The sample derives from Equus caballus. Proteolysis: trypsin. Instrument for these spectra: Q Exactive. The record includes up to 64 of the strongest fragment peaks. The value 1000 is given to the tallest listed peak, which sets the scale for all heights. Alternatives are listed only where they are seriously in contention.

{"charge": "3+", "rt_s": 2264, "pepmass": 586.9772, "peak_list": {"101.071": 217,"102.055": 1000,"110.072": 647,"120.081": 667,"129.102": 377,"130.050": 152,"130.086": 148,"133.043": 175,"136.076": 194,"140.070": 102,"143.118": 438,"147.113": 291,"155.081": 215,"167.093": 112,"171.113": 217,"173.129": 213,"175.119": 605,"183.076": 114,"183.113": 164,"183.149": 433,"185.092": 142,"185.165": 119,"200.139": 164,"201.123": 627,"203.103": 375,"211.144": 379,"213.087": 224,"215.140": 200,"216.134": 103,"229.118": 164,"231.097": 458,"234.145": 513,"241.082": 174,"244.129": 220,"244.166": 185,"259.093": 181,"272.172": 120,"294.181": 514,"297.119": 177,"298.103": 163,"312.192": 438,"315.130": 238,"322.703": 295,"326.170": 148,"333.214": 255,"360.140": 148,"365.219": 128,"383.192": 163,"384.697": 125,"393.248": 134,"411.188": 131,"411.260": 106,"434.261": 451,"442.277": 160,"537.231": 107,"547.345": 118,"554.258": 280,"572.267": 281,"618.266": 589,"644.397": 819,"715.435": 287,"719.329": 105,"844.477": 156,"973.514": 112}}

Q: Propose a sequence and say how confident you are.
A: QADLSGITEEAPLTVSK
Est. probability: 99%

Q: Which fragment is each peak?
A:
102.055: imm(E)
644.397: y6
294.181: internal PLT-H2O
234.145: y2
434.261: y4
312.192: internal PLT
129.102: y1-H2O
322.703: y6^2
147.113: y1
715.435: y7
572.267: b6
554.258: b6-H2O
333.214: y3
315.130: b3
101.071: a1
297.119: b3-H2O
298.103: b3-NH3
844.477: y8
130.086: y1-NH3
360.140: internal TEE
411.188: b4-NH3
547.345: y5
183.076: b2-NH3
973.514: y9
411.260: internal PLTV
216.134: y2-H2O

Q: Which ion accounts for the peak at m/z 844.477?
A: The identity of the m/z 844.477 peak is y8: the last 8 residues (EAPLTVSK), charge 1+.

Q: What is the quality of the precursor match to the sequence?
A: The calculated value is m/z 586.9755, and the resulting error is +2.9 ppm.

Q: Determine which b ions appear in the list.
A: b3 and b6.